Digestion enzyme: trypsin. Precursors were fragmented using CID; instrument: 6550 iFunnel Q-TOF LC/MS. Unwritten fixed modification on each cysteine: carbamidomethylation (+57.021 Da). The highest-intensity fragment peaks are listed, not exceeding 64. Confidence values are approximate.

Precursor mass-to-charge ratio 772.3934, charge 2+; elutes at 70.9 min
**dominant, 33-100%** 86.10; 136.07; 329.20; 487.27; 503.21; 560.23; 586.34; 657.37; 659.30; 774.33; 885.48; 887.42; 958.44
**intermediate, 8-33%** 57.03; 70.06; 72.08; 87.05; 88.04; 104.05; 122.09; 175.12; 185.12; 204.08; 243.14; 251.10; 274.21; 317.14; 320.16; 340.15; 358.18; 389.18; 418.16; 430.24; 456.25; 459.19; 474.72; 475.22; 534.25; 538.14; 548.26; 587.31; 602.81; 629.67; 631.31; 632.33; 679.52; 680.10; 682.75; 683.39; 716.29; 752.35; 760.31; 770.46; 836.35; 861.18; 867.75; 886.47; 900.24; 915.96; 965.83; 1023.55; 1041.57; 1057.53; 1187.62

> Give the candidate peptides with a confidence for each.
(-17.03)-QLDYGVDIAVGTPGR
Match confidence: almost certain

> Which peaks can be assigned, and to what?
329.20 -> y3, 136.07 -> Imm-Y, 487.27 -> y5, 659.30 -> b6, 86.10 -> Imm-L/I, 503.21 -> b4, 560.23 -> b5, 958.44 -> b9, 657.37 -> y7, 887.42 -> b8, 586.34 -> y6, 885.48 -> y9, 774.33 -> b7, 770.46 -> y8, 631.31 -> a6, 1041.57 -> y11, 430.24 -> y4, 175.12 -> y1, 88.04 -> Imm-D, 1187.62 -> y12-NH3, 1057.53 -> b10, 1023.55 -> y11-H2O, 72.08 -> Imm-V, 340.15 -> b3, 602.81 -> y12^2

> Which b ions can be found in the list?
b3, b4, b5, b6, b7, b8, b9 and b10.

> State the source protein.
DEAD-box ATP-dependent RNA helicase 53 (L484_017721, W9T057, Morus notabilis), residues 220 to 234.